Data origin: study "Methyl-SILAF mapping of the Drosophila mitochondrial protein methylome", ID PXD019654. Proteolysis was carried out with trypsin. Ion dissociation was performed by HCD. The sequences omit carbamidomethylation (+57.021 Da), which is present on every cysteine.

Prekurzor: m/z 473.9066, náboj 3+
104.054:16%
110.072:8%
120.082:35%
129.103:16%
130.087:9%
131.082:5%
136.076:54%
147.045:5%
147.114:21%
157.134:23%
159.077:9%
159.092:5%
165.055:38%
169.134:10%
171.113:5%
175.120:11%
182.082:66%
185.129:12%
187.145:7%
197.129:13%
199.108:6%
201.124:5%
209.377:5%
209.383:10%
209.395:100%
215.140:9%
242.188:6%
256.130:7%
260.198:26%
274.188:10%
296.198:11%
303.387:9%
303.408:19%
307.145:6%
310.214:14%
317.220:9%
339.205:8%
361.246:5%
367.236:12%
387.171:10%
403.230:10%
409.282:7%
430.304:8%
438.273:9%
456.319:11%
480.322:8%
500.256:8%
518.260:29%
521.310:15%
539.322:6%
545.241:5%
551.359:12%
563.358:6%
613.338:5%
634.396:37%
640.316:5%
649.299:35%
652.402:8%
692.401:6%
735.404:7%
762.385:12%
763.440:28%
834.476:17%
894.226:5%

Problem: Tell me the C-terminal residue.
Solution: Arginine [R].

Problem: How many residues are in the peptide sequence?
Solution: 13 residues in total.

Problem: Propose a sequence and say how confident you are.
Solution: ASPTGMILMDEVR - very high, 99%

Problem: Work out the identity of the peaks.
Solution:
649.30 y5
518.26 y4
104.05 imm. M
762.39 y6
175.12 y1
403.23 y3
274.19 y2
159.08 b2
256.13 b3
640.32 b7-H2O
131.08 a2
545.24 b6

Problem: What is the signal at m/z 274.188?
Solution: At m/z 274.188: y2, corresponding to the last 2 residues (VR), charge 1+.

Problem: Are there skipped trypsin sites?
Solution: No, none.

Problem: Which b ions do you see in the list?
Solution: b2, b3 and b6.

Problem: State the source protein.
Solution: glutaryl-CoA dehydrogenase (ETF) (152078_at, Q9VMC6), residues 241 to 253.